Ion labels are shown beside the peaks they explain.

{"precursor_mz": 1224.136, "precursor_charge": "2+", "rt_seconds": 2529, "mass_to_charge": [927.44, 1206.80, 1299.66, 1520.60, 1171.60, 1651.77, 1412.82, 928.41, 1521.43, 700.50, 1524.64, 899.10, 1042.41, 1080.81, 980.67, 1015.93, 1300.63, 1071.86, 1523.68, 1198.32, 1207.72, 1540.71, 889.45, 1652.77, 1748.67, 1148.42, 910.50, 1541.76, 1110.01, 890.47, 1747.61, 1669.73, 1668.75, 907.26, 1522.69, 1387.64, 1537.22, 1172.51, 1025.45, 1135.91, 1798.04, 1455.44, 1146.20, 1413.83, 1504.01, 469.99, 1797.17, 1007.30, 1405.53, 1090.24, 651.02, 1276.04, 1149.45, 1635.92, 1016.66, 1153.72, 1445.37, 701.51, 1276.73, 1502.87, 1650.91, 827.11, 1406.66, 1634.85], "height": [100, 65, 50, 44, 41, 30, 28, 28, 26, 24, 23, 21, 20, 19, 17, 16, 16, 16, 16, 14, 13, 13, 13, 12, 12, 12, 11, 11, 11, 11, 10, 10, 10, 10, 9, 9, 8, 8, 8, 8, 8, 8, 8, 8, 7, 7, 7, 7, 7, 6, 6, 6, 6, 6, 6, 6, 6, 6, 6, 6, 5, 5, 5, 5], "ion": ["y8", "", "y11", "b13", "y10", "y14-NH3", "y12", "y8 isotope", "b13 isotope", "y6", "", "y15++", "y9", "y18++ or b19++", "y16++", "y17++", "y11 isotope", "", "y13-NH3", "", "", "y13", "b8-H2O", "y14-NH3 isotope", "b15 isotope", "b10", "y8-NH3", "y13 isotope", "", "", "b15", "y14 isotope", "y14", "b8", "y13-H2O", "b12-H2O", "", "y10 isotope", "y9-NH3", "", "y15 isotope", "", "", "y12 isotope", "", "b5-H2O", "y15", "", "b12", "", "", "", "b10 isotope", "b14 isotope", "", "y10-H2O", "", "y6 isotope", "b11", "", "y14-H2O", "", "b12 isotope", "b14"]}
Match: SAEEAYKQQIKEDNIGNQLLR, probability 0.99
Calculated mass: 2446.2452 Da
Intensity explained: 75%
Protein's organism: Homo sapiens
Observed mass: 2446.257 Da

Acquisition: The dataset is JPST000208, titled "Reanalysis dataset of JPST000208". The sample comes from Homo sapiens. Experimental condition: material: cultured cells; health: colorectal cancer; mixed cell lines: SW480 (non-metastatic) and SW620 (metastatic). Peptides were generated by digestion with trypsin. Spectra from LTQ Orbitrap Velos. Fragments were measured at unit resolution, so match them within 0.5 m/z.